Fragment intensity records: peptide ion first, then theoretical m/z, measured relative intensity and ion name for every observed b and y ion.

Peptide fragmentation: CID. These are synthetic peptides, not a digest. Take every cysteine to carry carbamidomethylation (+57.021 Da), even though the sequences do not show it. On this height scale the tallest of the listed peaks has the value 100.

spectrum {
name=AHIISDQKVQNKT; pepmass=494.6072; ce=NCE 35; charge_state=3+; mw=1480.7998
        m/z rel_int (%)       label
    209.103          18          b2
    322.187          14          b3
    359.216           2        y6++
    362.203           2          y3
    383.198           2        b7++
    423.246          26        y7++
    435.271          27          b4
    447.246           3        b8++
    480.759           4        y8++
    522.303           2          b5
    524.275           9        y9++
    560.809           3       b10++
    580.817          32       y10++
    589.330           6          y5
    617.831           4       b11++
    637.330         100          b6
    681.878           7       b12++
    717.425           2          y6
    765.389           3          b7
    845.484           4          y7
   1047.543           1          y9
}

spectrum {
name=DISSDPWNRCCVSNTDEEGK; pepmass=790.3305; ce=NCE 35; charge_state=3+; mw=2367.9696
        m/z rel_int (%)       label
    229.118           3          b2
    316.150           4          b3
    333.177           1          y3
    396.672           1        y7++
    403.182           2          b4
    462.219           2          y4
    489.722           1        y9++
    518.209           9          b5
    536.246           2        b9++
    569.738           2       y10++
    577.246           8          y5
    616.262           4       b10++
    649.753           3       y11++
    678.294           8          y6
    696.277           7       b11++
    727.804          25       y12++
    745.811          19       b12++
    784.825           2       y13++
    801.341           2          b7
    846.349           4       b14++
    877.865           3       y14++
    879.369          30          y8
    896.872           3       b15++
    915.384           2          b8
    926.391          62       y15++
    954.386           2       b16++
    978.437           7          y9
    983.905          17       y16++
   1018.907           4       b17++
   1027.421          17       y17++
   1071.485         100          b9
   1083.429           3       b18++
   1138.468           3         y10
   1231.516           1         b10
   1298.499           1         y11
}

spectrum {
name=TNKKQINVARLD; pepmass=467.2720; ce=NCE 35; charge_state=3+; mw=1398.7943
        m/z rel_int (%)       label
    172.600           2        b3++
    216.098          13          b2
    247.129           4          y2
    287.171           3        y5++
    300.677           2        b5++
    344.193           6          b3
    357.219          20        b6++
    400.735          11        y7++
    403.230          17          y3
    414.240          17        b7++
    472.288           3          b4
    474.267         100          y4
    499.293           4        b9++
    528.812          36        y9++
    573.336          74          y5
    577.344           8       b10++
    592.859          79       y10++
    600.346           9          b5
    633.886          11       b11++
    649.881          12       y11++
    687.378          55          y6
    713.430          12          b6
    800.462          10          y7
    827.473           2          b7
    928.521           6          y8
}

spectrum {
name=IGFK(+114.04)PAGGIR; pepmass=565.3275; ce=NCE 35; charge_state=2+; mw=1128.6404
        m/z rel_int (%)       label
    175.119           3          y1
    288.203           1          y2
    318.181           5          b3
    345.224           4          y3
    402.246          13          y4
    406.741          45        y7++
    473.283           6          y5
    480.275          74        y8++
    508.785          68        y9++
    560.319          21          b4
    570.336         100          y6
    657.372           2          b5
    728.409           7          b6
    785.430           3          b7
    812.474          19          y7
    842.452           2          b8
    955.536           5          b9
    959.542           3          y8
   1016.564           4          y9
}

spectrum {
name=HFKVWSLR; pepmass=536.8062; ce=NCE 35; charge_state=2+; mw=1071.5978
        m/z rel_int (%)       label
    175.119           4          y1
    256.653          19        b4++
    285.135          51          b2
    288.203           1          y2
    375.235           7          y3
    393.208           1        b6++
    394.742           2        y6++
    413.230           3          b3
    449.750           2        b7++
    468.277          24        y7++
    512.298          12          b4
    561.314          23          y4
    660.383          36          y5
    698.377           4          b5
    788.478         100          y6
    898.493           4          b7
    935.546          23          y7
}

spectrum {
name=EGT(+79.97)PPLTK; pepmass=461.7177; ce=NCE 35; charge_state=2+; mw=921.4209
        m/z rel_int (%)       label
    147.113          19          y1
    187.071           2          b2
    248.160          44          y2
    278.179           6        y5++
    361.245           9          y3
    368.085          20          b3
    368.686           7        y6++
    397.196           7        y7++
    555.350         100          y5
    736.364           1          y6
    776.323           2          b7
    793.386           6          y7
}

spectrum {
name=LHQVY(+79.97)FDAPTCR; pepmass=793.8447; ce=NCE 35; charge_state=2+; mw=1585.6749
        m/z rel_int (%)       label
    251.150          29          b2
    335.150           2          y2
    379.209          27          b3
    434.691           2        b6++
    436.197           3          y3
    478.277          11          b4
    533.250          68          y4
    555.210           3        y8++
    576.250           1        b9++
    604.287         100          y5
    604.744          19        y9++
    626.774           2       b10++
    668.773           8       y10++
    706.789          12       b11++
    719.314          19          y6
    721.307          24          b5
    737.303          43       y11++
    866.383          25          y7
    868.375          16          b6
    983.402          69          b7
   1054.439          50          b8
   1109.412          42          y8
   1151.492           2          b9
   1208.481          43          y9
   1336.539          10         y10
   1412.570           3         b11
}

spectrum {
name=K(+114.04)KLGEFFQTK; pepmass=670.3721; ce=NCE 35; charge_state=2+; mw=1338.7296
        m/z rel_int (%)       label
    248.160          13          y2
    335.698           1        b5++
    371.240          54          b2
    376.219           7          y3
    409.232           3        b6++
    428.714           2        y7++
    482.766           5        b7++
    484.324          31          b3
    485.256           8        y8++
    523.287          17          y4
    541.346           8          b4
    546.795           6        b8++
    549.303           6        y9++
    597.319           7        b9++
    799.398           9          y6
    817.457          14          b6
    856.420          70          y7
    964.525          18          b7
    969.504         100          y8
   1092.584          26          b8
   1097.599           8          y9
   1193.631          11          b9
}

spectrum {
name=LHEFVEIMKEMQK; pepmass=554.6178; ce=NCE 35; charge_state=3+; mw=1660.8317
        m/z rel_int (%)       label
    190.600           1        b3++
    251.150          24          b2
    275.171           1          y2
    313.668           1        b5++
    380.193           7          b3
    397.699           4        y6++
    406.212           3          y3
    434.732           2        b7++
    454.241          10        y7++
    500.252           3        b8++
    518.762           8        y8++
    527.261          11          b4
    535.254          13          y4
    564.299           1        b9++
    568.296           5        y9++
    626.330           4          b5
    628.821           5       b10++
    641.830          15       y10++
    663.349           9          y5
    694.341           3       b11++
    706.352         100       y11++
    755.372           9          b6
    758.370           7       b12++
    774.881           9       y12++
    794.390           6          y6
    868.456           5          b7
    907.474           4          y7
    999.497           3          b8
   1036.517           2          y8
}

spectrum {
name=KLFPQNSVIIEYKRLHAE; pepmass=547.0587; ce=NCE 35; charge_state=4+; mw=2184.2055
        m/z rel_int (%)       label
    242.186           2          b2
    307.687           4        b5++
    364.708           3        b6++
    377.222           1        y6++
    386.880           2       y9+++
    389.255          13          b3
    408.224          17        b7++
    424.575          11      y10+++
    457.758           7        b8++
    458.754           6        y7++
    486.307           5          b4
    514.300           3        b9++
    523.275           4        y8++
    524.623           3      y13+++
    579.817          14        y9++
    599.660          13      y15+++
    614.366           5          b5
    636.359         100       y10++
    648.683          12      y16+++
    656.379           2      b16+++
    685.893          49       y11++
    728.409           4          b6
    729.409          21       y12++
    786.431          23       y13++
    815.441           4          b7
    898.986           2       y15++
    914.509           3          b8
    915.535           1       b15++
}

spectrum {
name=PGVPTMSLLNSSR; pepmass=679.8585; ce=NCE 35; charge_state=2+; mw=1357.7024
        m/z rel_int (%)       label
    254.150           8          b3
    262.151           3          y2
    345.201           2        y6++
    349.183           5          y3
    351.203           2          b4
    452.250           5          b5
    454.237           5        y8++
    463.226           5          y4
    504.761           3        y9++
    553.287          44       y10++
    576.310           9          y5
    583.291           5          b6
    602.821          13       y11++
    631.332           2       y12++
    670.323         100          b7
    689.394           8          y6
    776.426          14          y7
    783.407           3          b8
    896.491           2          b9
    907.467           7          y8
   1008.514           6          y9
   1010.534           2         b10
   1097.566           2         b11
   1105.567          74         y10
   1184.598           2         b12
   1204.635           2         y11
   1261.657           2         y12
}

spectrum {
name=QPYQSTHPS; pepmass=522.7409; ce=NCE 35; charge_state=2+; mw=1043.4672
        m/z rel_int (%)       label
    203.103          29          y2
    340.162          71          y3
    410.185         100        y7++
    441.209          43          y4
    470.220          57        b8++
    528.241          71          y5
    656.300          29          y6
}

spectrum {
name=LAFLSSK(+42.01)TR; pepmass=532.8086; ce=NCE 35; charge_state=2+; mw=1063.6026
        m/z rel_int (%)       label
    175.119           4          y1
    185.128           8          b2
    276.167           9          y2
    332.197          32          b3
    440.748          65        y7++
    445.281          32          b4
    446.272          14          y3
    476.267           5        y8++
    619.345           4          b6
    620.336         100          y5
    733.420          32          y6
    789.451           6          b7
    880.489          33          y7
    890.498           4          b8
    951.526           3          y8
}

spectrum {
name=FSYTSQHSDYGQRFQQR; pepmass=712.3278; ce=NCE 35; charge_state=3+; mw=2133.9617
        m/z rel_int (%)       label
    235.108           2          b2
    460.246           2        y7++
    499.219           2          b4
    541.778         100        y8++
    578.305           2          y4
    599.292           4        y9++
    642.808          26       y10++
    701.289          17       b12++
    775.366          18       y12++
    818.882          62       y13++
    851.368           4          b7
    852.874           1       b14++
    862.464           1          y6
    869.406          54       y14++
    916.903           1       b15++
    938.400           1          b8
    950.938          45       y15++
    980.932           2       b16++
    994.454          12       y16++
   1053.427          25          b9
   1082.549           3          y8
}